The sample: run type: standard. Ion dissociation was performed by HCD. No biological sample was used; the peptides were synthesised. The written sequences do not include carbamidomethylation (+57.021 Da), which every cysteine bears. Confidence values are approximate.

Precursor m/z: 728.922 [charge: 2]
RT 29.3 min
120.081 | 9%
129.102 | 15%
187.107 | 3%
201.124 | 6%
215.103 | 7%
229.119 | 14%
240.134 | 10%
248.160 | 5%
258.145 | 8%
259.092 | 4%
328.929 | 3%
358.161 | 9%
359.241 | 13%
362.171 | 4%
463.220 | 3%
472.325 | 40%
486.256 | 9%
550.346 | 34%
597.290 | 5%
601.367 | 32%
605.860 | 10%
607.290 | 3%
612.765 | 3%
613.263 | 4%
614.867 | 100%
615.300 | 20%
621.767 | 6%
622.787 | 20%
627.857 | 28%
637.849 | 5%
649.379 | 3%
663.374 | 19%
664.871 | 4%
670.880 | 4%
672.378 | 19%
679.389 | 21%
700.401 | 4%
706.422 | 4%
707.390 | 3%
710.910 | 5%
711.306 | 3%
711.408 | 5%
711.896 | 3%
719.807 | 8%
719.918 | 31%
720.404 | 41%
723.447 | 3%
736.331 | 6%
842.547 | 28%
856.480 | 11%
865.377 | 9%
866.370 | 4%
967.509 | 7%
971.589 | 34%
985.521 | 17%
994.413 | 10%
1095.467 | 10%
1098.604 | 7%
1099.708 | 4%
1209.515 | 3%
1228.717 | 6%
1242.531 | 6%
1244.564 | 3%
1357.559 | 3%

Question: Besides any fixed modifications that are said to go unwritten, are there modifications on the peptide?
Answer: Nope.

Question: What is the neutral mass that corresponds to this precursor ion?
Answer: The calculation (m/z − 1.00728) × 2 returns 1455.829 Da.

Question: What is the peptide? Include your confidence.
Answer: VEEKELKEIRAL
Conf.: high
Competing matches: none

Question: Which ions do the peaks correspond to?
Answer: {"201.12": "a2", "229.12": "b2", "240.13": "int(EK-H2O)", "258.15": "int(EK)", "259.09": "int(EE)", "358.16": "b3", "359.24": "y3", "472.33": "y4", "486.26": "b4", "550.35": "y9(2+)", "597.29": "b5-H2O", "601.37": "y5", "605.86": "y10-H2O(2+)", "614.87": "y10(2+)", "615.30": "b5", "627.86": "b10(2+)", "663.37": "b11(2+)", "670.88": "y11-NH3(2+)", "679.39": "y11(2+)", "719.92": "precursor-H2O(2+)", "720.40": "precursor-NH3(2+)", "842.55": "y7", "856.48": "b7", "967.51": "b8-H2O", "971.59": "y8", "985.52": "b8", "1098.60": "b9", "1228.72": "y10"}

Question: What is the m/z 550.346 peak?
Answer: m/z 550.346 is labelled y9(2+), which refers to the last 9 residues (KELKEIRAL), charge 2+.

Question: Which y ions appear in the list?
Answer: y3, y4, y5, y7, y8, y9, y10 and y11.

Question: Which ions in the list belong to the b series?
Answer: b2, b3, b4, b5, b7, b8, b9, b10 and b11.